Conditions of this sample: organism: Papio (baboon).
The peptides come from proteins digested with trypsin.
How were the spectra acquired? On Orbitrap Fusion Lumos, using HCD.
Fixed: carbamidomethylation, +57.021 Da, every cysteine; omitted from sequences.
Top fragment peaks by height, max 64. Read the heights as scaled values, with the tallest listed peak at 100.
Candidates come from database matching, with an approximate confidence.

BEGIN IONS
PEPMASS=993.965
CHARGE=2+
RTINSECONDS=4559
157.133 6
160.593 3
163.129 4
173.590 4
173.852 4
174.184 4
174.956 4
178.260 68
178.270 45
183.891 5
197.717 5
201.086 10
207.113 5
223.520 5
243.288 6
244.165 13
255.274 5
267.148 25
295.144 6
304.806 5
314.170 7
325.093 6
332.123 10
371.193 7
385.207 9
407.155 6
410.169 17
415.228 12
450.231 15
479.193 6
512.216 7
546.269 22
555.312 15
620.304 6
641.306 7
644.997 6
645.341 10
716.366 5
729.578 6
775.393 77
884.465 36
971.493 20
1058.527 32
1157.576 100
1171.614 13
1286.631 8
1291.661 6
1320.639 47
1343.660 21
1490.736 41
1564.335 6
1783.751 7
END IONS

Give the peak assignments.
y2 +PK at 244.165, y4 +GN at 415.228, y5 +M at 546.269, y6 +V at 645.341, y7 +A at 716.366, y9 +PA at 884.465, y10 +S at 971.493, y11 +S at 1058.527, y12 +L at 1171.614, y13 +D at 1286.631, y14 +G at 1343.660, y15 +F at 1490.736, b2 +FF at 295.144, b3 +D at 410.169, b4-H2O at 479.193, a2 at 267.148, internal DSFG at 407.155

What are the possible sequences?
FFDSFGDLSSPAAVMGNPK (confidence 99%)
Likely also present: AIAELGIYPAVDPLDSTSR (2+), giving b4 at 385.207, y4 at 450.231, b6 at 555.312, y7 at 775.393, y11 at 1157.576, y12 at 1320.639